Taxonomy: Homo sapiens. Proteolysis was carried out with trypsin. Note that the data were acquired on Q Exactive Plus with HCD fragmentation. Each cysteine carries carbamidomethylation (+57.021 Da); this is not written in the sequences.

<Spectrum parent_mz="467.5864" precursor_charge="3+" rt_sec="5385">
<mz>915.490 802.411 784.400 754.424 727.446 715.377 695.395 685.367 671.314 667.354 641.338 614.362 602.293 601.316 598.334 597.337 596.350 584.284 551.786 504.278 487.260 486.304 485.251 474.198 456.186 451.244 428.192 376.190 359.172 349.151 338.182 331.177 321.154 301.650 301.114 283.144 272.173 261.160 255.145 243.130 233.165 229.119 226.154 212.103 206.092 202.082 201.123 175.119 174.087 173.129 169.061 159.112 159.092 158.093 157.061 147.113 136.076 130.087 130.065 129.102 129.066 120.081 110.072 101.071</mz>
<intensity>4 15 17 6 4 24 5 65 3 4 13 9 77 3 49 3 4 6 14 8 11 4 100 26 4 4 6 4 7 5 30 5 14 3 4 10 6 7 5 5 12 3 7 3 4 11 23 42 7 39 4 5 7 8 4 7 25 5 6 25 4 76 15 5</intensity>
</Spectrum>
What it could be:
  KPGGFDISLFYR isolated at M+1 (0.90)
Molecular formula: C67H98N16O17
Matched intensity: 74%
Bond coverage: 7 of 11
Order not shown by the fragments: K1-P2, G3-D6
Annotated peaks:
485.251: y3+
602.293: b6+
120.081: Imm-F
685.367: y5+
598.334: y4+
175.119: y1+
173.129: int IS-CO
338.182: y2+
474.198: int PGGFD
136.076: Imm-Y
715.377: b7+
201.123: int IS
784.400: b8-H2O+
802.411: b8+
321.154: y2-NH3+
233.165: int LF-CO
158.093: y1-NH3+
261.160: int LF
226.154: b2+
359.172: int PGGF
584.284: b6-H2O+
243.130: y3++
667.354: y5-H2O+
915.490: b9+
301.650: b6++
229.119: int DI
212.103: int PGG